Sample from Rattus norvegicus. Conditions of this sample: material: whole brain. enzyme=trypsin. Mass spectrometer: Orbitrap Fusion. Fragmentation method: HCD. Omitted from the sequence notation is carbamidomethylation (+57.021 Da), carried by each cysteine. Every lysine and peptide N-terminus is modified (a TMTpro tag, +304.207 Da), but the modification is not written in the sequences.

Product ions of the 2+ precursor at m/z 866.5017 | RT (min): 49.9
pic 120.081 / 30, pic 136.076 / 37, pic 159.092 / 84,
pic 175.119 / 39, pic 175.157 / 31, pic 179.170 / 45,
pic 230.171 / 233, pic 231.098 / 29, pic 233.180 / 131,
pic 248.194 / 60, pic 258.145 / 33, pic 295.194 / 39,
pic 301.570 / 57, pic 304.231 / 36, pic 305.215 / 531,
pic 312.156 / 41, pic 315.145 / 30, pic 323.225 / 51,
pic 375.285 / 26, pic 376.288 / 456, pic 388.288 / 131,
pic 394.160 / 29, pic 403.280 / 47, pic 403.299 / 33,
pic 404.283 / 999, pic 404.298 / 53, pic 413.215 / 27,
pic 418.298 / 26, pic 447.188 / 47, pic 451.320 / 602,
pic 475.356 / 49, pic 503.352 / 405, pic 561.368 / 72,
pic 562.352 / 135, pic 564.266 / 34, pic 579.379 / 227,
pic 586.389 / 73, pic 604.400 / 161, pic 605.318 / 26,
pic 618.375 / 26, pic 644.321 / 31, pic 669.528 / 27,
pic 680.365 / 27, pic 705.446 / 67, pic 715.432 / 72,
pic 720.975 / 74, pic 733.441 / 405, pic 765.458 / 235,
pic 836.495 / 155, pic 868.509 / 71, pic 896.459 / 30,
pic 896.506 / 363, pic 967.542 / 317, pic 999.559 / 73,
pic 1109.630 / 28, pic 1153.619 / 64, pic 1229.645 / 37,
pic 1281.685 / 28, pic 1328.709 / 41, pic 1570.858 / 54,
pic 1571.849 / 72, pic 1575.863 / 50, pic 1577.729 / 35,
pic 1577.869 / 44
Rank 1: VVTEYAWQK, probability 99%
Calculated monoisotopic mass: 1730.9853 Da
Precursor error: +2.1 ppm
Intensity explained: 77%
Source protein: Glutamate receptor ionotropic, delta-2 (Grid2, Q63226)
Precursor neutral mass: 1730.989 Da
Order taken from the database: none
What each peak is: 451.320: y(1), 579.379: y(2), 765.458: y(3), 836.495: y(4), 999.559: y(5), 1229.645: y(7), 1328.709: y(8), 404.283: b(1), 503.352: b(2), 604.400: b(3), 733.441: b(4), 896.506: b(5), 967.542: b(6), 1153.619: b(7), 1281.685: b(8), 561.368: y(2)-18, 562.352: y(2)-17, 586.389: b(3)-18, 715.432: b(4)-18, 376.288: a(1), 475.356: a(2), 705.446: a(4), 868.509: a(5), 231.098: int. TE, 315.145: int. WQ, 394.160: int. TEY, 136.076: imm. Y, 159.092: imm. W, 305.215: tag ion